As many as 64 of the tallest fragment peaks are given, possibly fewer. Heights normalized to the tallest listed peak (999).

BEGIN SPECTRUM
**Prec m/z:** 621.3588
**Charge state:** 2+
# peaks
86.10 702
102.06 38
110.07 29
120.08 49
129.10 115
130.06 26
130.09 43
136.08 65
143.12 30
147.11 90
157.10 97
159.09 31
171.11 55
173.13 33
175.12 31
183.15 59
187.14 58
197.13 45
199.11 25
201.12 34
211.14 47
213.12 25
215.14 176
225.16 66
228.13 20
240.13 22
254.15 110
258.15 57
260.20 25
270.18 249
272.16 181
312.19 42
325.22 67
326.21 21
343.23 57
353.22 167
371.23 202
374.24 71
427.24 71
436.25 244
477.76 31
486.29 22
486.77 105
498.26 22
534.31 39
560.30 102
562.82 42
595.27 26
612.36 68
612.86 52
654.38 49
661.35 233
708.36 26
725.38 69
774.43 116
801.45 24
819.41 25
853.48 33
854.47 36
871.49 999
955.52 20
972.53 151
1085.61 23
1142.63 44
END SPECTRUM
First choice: [Acetyl]-KVTPIDTGQLK
Probability correct: 0.90
Other candidates: K[Acetyl]VTPIDTGQLK (confidence 0.10)
Elemental formula: C55H96N14O18 | Calculated monoisotopic mass: 1240.7027 Da | Mass error: +0.3 ppm | Cleavages seen: 8 of 10 | Observed mass: 1240.703 Da | Order taken from the database: D6-G8
Ion assignments (first sequence):
y(1) 147.11
y(2) 260.20
y(6) 661.35
y(7) 774.43
y(8) 871.49
y(8)^2 436.25
y(9) 972.53
y(9)^2 486.77
b(1) 171.11
b(2) 270.18
b(3) 371.23
b(8) 854.47
y(1)-H2O 129.10
y(1)-NH3 130.09
y(8)-H2O 853.48
y(8)-H2O^2 427.24
y(9)-H2O^2 477.76
b(3)-H2O 353.22
a(1) 143.12
a(3) 343.23
internal VT-CO 173.13
internal PI-CO 183.15
internal TP 199.11
internal VT 201.12
internal PI 211.14
internal TPI 312.19
immonium L/I 86.10

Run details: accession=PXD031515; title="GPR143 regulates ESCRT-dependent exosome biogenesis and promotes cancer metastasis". The sample derives from Homo sapiens. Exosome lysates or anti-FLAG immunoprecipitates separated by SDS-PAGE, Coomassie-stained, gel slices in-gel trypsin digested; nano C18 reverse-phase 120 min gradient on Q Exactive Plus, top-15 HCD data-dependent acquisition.